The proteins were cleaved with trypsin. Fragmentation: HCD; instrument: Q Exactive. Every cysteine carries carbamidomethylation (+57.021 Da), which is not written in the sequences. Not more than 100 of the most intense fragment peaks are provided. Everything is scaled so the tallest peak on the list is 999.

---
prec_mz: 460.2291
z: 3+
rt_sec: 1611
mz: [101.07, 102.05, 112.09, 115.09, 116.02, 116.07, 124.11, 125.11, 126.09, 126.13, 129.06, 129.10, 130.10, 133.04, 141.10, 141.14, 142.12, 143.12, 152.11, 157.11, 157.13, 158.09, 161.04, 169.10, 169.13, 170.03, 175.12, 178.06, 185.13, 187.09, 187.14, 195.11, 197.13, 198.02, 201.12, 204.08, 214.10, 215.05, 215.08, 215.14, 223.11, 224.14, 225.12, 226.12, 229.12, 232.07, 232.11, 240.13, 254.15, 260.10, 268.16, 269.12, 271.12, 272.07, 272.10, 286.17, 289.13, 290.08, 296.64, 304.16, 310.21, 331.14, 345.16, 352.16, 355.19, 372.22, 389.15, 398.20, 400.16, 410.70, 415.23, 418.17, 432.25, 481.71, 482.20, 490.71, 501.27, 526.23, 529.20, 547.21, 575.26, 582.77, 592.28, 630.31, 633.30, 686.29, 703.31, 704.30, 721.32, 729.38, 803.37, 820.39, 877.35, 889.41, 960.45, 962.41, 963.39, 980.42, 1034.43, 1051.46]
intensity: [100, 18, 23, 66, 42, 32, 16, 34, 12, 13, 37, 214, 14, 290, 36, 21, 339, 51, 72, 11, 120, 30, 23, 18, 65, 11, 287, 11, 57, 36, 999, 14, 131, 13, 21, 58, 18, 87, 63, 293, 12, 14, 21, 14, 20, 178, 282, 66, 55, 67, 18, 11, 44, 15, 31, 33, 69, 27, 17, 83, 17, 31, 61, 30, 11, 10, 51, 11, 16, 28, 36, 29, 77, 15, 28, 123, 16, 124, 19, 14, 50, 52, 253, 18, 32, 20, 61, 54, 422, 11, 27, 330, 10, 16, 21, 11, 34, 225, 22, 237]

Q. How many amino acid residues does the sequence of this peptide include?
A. Residue count: 11.

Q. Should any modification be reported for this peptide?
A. None.

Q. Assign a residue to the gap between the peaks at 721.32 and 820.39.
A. With a residue mass of 99.07, valine (V) matches the gap of 99.07.

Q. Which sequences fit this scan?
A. ITLACVECKER (prob. 0.99)

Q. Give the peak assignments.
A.
102.05 Imm-E
112.09 Imm-R-NH3
133.04 Imm-C(cam)
157.11 y1-H2O
157.13 internal LA-CO
158.09 y1-NH3
175.12 y1
185.13 internal LA
187.14 a2
197.13 b2-H2O
201.12 internal VE-CO
204.08 internal AC-CO
215.14 b2
229.12 internal VE
232.07 internal AC
232.11 internal CV-CO
260.10 internal CV
268.16 internal TLA-H2O
272.07 internal EC-H2O
286.17 internal TLA
289.13 internal CK
290.08 internal EC
296.64 y4(2+)
304.16 y2
310.21 b3-H2O
331.14 internal ACV
345.16 internal LAC
352.16 y5-H2O(2+)
389.15 internal CVE
400.16 internal ECK-H2O
410.70 y6(2+)
415.23 y3-NH3
418.17 internal ECK
432.25 y3
481.71 y7-H2O(2+)
482.20 y7-NH3(2+)
490.71 y7(2+)
526.23 y8(2+)
547.21 internal ECKE
575.26 y4-NH3
582.77 y9(2+)
592.28 y4
633.30 y10(2+)
703.31 y5-H2O
704.30 y5-NH3
721.32 y5
803.37 y6-NH3
820.39 y6
962.41 y7-H2O
963.39 y7-NH3
980.42 y7
1034.43 y8-NH3
1051.46 y8